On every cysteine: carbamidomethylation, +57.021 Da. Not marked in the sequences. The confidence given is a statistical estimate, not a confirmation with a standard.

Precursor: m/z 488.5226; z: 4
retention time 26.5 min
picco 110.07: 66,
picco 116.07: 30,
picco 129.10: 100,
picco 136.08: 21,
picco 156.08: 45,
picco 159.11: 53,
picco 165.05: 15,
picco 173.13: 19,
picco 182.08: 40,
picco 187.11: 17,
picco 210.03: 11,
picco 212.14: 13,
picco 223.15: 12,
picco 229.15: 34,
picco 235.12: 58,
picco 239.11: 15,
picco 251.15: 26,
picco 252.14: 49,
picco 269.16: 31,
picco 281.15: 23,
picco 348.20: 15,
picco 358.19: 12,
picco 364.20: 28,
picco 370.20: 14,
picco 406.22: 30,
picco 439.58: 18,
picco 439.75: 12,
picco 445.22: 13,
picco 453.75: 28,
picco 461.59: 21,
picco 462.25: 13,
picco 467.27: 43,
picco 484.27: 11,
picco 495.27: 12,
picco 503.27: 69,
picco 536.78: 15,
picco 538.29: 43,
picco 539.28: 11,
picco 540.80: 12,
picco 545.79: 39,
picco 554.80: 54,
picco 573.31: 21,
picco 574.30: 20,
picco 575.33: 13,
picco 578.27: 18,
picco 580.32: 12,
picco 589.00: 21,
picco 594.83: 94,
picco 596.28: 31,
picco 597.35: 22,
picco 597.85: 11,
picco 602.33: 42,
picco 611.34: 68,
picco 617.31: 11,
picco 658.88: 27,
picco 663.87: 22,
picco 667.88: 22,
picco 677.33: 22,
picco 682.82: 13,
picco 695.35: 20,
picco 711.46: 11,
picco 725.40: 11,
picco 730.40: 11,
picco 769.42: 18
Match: SRNSKPVHTTILNPHIH (very high, 99%)
PTMs: none; Formula: C85H139N29O24; Calculated mass: 1950.0548 Da; Mass error: +3.3 ppm; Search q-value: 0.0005; From protein: Calcium/calmodulin-dependent protein kinase type II subunit alpha (CAMK2A, Q9UQM7); Specificity: one end was not made by the enzyme; Residues the ladder does not order: S1-N3, P6-H8
Peak annotations: {"y4": 503.27, "b11²⁺": 611.34, "imm(H)": 110.07, "PH internal": 235.12, "b10²⁺": 554.80, "y4²⁺": 252.14, "y1": 156.08, "b11-H2O²⁺": 602.33, "b10-H2O²⁺": 545.79, "y2": 269.16, "y3": 406.22, "b8²⁺": 453.75, "b12-H2O²⁺": 658.88, "y2-H2O": 251.15, "b12²⁺": 667.88, "y3³⁺": 136.08, "b5": 573.31, "HT internal": 239.11, "PHI internal": 348.20, "b10³⁺": 370.20, "LNPH internal": 462.25, "b4": 445.22, "b3": 358.19, "precursor-NH3⁴⁺": 484.27, "y6": 730.40, "y5": 617.31}

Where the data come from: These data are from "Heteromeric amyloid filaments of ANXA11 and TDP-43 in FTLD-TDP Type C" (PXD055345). Organism: Homo sapiens. The sample: material: prefrontal cortex, sarkosyl-insoluble filament extract; clinical group: FTLD-TDP type C; extract: sarkosyl-insoluble, chymotrypsin digest; fraction: 1. Protein cleavage by chymotrypsin. Spectra were acquired by HCD fragmentation; the instrument was Q Exactive Plus.